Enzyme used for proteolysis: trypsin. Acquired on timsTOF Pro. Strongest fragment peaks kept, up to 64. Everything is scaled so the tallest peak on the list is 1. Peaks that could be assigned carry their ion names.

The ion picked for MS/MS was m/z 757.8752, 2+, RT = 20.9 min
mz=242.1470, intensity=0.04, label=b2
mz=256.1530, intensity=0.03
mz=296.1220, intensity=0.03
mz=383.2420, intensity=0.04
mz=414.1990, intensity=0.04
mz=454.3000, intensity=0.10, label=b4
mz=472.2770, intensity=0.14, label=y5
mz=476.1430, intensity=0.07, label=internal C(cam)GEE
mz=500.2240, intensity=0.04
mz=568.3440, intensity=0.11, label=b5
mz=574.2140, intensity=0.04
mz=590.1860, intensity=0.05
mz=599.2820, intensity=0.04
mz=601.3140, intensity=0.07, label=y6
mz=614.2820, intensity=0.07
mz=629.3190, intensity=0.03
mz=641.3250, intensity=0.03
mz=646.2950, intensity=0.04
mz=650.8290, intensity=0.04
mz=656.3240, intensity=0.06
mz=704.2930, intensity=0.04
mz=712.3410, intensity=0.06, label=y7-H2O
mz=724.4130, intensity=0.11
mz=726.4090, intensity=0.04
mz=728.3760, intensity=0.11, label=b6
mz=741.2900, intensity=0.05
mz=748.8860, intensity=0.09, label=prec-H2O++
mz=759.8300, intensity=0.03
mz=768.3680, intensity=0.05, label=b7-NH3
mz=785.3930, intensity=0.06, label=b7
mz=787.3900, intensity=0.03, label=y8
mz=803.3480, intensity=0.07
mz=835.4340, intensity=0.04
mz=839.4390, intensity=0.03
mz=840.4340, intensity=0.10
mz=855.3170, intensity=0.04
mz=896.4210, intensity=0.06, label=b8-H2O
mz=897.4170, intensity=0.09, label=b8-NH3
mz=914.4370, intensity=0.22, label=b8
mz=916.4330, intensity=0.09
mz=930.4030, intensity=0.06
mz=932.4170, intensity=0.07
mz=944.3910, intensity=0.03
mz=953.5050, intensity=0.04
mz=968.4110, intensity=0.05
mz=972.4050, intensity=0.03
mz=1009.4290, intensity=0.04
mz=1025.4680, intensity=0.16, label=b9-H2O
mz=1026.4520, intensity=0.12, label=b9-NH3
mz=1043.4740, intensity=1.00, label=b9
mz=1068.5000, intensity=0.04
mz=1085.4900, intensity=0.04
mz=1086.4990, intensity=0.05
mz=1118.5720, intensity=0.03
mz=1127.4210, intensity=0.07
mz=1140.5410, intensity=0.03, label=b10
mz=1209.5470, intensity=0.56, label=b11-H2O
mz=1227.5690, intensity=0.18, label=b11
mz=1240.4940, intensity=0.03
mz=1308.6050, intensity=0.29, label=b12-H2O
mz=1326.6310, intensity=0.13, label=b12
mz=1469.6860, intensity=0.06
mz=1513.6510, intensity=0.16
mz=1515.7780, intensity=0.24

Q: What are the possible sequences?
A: QIVLNC(cam)GEEPSVVA [99%]

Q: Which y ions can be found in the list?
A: y5, y6 and y8.

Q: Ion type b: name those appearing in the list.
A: b2, b4, b5, b6, b7, b8, b9, b10, b11 and b12.

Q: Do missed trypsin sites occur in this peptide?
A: No site was missed.

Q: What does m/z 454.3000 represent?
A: The signal at m/z 454.3000 is annotated b4: the first 4 residues (QIVL), charge 1+.